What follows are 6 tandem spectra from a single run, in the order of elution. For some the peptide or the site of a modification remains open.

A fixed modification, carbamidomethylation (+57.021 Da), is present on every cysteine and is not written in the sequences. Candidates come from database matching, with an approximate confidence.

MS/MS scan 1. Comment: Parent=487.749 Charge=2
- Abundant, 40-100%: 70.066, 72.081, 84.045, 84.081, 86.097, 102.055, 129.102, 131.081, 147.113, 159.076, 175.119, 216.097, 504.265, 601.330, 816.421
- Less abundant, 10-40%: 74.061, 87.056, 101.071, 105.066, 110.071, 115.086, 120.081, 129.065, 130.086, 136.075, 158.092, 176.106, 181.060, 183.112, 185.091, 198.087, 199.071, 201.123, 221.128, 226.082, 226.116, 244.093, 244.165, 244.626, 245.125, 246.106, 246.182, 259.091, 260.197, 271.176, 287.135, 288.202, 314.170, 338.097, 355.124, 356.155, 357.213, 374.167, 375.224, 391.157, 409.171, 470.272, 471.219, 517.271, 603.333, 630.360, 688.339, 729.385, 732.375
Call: KEAEDNLR [highly likely, 90%]
Molecular formula: C39H67N13O16 | Theoretical neutral mass: 973.4829 Da | Matched intensity: 22%
Assignments: 84.045 -> immonium E-H2O, 84.081 -> immonium K-NH3, 86.097 -> immonium L/I, 87.056 -> immonium N, 102.055 -> immonium E, 158.092 -> y1-NH3, 175.119 -> y1, 271.176 -> y2-NH3, 287.135 -> b5++, 288.202 -> y2, 517.271 -> y4

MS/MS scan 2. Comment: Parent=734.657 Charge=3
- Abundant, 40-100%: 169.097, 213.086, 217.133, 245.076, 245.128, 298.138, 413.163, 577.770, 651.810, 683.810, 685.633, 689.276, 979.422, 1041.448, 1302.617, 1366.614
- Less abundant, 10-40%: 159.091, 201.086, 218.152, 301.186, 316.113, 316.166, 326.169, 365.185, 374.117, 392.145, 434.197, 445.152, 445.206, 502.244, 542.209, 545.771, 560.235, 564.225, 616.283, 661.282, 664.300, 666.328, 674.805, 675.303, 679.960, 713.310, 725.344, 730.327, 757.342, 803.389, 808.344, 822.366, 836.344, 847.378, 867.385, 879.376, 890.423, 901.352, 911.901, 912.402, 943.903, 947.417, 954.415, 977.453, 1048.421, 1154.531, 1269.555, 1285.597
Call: FPAEDEFPDLSSHNNHM(ox)AK [almost certain, 98%]
Molecular formula: C95H136N26O33S | Theoretical neutral mass: 2200.9484 Da | Matched intensity: 93% | Taxon: Mus musculus
Assignments: 169.097 -> internal-PA, 201.086 -> internal-AE, 213.086 -> internal-PD, 217.133 -> a2, 218.152 -> y2, 245.076 -> internal-ED, 245.128 -> b2, 298.138 -> internal-PAE, 301.186 -> y3-CH4SO, 316.113 -> internal-AED, 316.166 -> b3, 326.169 -> internal-PDL, 365.185 -> y3, 374.117 -> internal-EDE, 392.145 -> internal-DEF, 413.163 -> internal-PAED, 434.197 -> y7++, 445.152 -> internal-AEDE, 445.206 -> b4, 502.244 -> y4, 542.209 -> internal-PAEDE, 545.771 -> y10-CH4SO++, 560.235 -> b5, 577.770 -> y10++, 616.283 -> y5, 651.810 -> y12-CH4SO++, 661.282 -> a6, 666.328 -> y6-CH4SO, 674.805 -> y12-H2O++, 675.303 -> y12-NH3++, 683.810 -> y12++, 685.633 -> y18+++, 689.276 -> b6, 713.310 -> y6-NH3, 725.344 -> y13-CH4SO++, 730.327 -> y6, 757.342 -> y13++, 803.389 -> y7-CH4SO, 808.344 -> a7, 836.344 -> b7, 847.378 -> y15-CH4SO++, 867.385 -> y7, 879.376 -> y15++, 890.423 -> y8-CH4SO, 911.901 -> y16-CH4SO++, 912.402 -> y16-CH4SO++ iso1, 943.903 -> y16++, 947.417 -> y17-CH4SO++, 954.415 -> y8, 977.453 -> y9-CH4SO, 979.422 -> y17++, 1041.448 -> y9, 1048.421 -> b9, 1154.531 -> y10, 1269.555 -> y11, 1302.617 -> y12-CH4SO, 1366.614 -> y12

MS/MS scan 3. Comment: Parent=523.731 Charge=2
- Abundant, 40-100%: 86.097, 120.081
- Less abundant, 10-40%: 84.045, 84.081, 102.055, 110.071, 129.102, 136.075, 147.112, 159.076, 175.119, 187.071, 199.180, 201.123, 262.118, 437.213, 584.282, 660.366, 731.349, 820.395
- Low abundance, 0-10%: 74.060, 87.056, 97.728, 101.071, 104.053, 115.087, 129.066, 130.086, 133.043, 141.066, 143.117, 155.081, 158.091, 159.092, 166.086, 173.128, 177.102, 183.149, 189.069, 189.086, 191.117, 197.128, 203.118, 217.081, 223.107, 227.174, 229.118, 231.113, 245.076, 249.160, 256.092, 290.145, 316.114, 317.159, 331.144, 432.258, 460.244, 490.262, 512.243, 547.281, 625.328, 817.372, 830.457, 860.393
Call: ADEFFFDR [almost certain, 99%]
Molecular formula: C49H63N11O15 | Theoretical neutral mass: 1045.4505 Da | Matched intensity: 29% | Taxon: Mus musculus
Assignments: 84.045 -> immonium E-H2O, 102.055 -> immonium E, 120.081 -> immonium F, 158.091 -> y1-NH3, 159.076 -> a2, 175.119 -> y1, 187.071 -> b2, 290.145 -> y2, 316.114 -> b3, 437.213 -> y3, 584.282 -> y4, 731.349 -> y5, 860.393 -> y6

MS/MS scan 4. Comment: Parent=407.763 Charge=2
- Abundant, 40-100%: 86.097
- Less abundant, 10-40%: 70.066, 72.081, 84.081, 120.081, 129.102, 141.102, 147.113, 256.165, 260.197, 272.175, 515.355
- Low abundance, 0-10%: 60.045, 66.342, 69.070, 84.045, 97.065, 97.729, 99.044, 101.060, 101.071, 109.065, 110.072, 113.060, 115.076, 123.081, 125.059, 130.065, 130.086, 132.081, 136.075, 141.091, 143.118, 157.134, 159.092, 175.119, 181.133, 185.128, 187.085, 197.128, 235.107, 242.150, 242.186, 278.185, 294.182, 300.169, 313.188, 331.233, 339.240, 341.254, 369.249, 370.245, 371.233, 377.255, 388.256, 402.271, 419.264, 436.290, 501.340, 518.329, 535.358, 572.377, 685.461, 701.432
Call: LWLAALK [almost certain, 99%]
Molecular formula: C41H67N9O8 | Theoretical neutral mass: 813.5113 Da | Matched intensity: 45%
Assignments: 84.081 -> immonium K-NH3, 86.097 -> immonium L/I, 129.102 -> y1-H2O, 130.086 -> y1-NH3, 147.113 -> y1, 159.092 -> immonium W, 242.186 -> y2-H2O, 256.165 -> internal-LAA, 260.197 -> y2, 272.175 -> a2, 300.169 -> b2, 331.233 -> y3, 369.249 -> internal-LAAL, 402.271 -> y4, 515.355 -> y5, 701.432 -> y6

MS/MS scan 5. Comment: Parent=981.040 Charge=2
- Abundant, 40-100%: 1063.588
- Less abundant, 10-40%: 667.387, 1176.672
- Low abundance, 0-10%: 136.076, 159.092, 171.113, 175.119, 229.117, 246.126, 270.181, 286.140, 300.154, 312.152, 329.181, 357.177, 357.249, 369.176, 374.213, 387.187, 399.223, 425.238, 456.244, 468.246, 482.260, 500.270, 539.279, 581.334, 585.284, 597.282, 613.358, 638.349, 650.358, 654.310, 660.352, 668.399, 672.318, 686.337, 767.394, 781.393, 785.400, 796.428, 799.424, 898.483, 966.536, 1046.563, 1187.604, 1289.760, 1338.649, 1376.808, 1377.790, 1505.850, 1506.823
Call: ADVAVESLIPGLEPPVAQR [almost certain, 99%]
Molecular formula: C87H145N23O28 | Theoretical neutral mass: 1960.0629 Da | Matched intensity: 74% | Taxon: Mus musculus
Assignments: 171.113 -> internal-VA, 175.119 -> y1, 229.117 -> internal-VE, 270.181 -> internal-VAV, 286.140 -> b3, 300.154 -> internal-AVE, 329.181 -> a4, 357.177 -> b4, 374.213 -> y3, 387.187 -> internal-AVES, 399.223 -> internal-VAVE, 456.244 -> b5, 585.284 -> b6, 650.358 -> y6-NH3, 654.310 -> b7-H2O, 667.387 -> y6, 672.318 -> b7, 767.394 -> b8-H2O, 785.400 -> b8, 796.428 -> y7, 898.483 -> b9, 966.536 -> y9, 1046.563 -> y10-NH3, 1063.588 -> y10, 1176.672 -> y11, 1289.760 -> y12

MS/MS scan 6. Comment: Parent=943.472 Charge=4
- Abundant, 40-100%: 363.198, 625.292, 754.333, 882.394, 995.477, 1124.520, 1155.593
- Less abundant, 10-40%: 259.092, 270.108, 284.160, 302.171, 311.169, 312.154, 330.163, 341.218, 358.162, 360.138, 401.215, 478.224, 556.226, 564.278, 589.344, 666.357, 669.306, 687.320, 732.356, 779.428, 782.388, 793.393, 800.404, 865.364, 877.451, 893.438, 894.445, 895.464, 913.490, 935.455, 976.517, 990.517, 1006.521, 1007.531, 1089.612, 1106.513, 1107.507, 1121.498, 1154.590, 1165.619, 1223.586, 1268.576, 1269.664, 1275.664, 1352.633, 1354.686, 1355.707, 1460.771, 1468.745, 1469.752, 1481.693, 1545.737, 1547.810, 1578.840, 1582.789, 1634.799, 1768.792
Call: LSELEDLLPSRPEVPNVIGETEEVELQEFDSTR via the M+1 peak [about even, 50%] / LSELEDLLPSRPEVPDVIGETEEVELQEFDSTR [about even, 40%]
Assignments (first sequence): 259.092 -> internal-EE, 302.171 -> a3, 311.169 -> internal-VPN, 312.154 -> b3-H2O, 330.163 -> b3, 358.162 -> internal-LED, 360.138 -> internal-ETE, 363.198 -> y3, 478.224 -> y4, 625.292 -> y5, 666.357 -> internal-PSRPEV, 669.306 -> b6-H2O, 687.320 -> b6, 754.333 -> y6, 782.388 -> b7-H2O, 800.404 -> b7, 865.364 -> y7-NH3, 882.394 -> y7, 895.464 -> b16++, 913.490 -> b8, 995.477 -> y8, 1106.513 -> y9-H2O, 1107.507 -> y9-NH3, 1124.520 -> y9, 1223.586 -> y10, 1352.633 -> y11, 1481.693 -> y12, 1578.840 -> b14, 1768.792 -> y15

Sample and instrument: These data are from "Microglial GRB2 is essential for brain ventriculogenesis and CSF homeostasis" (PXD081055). The material is from Mus musculus. The sample: material: whole brain; genotype: wild type (Grb2 fl/fl control). The sample was digested using trypsin. For these measurements the instrument was Q Exactive Plus and fragmentation was done by HCD.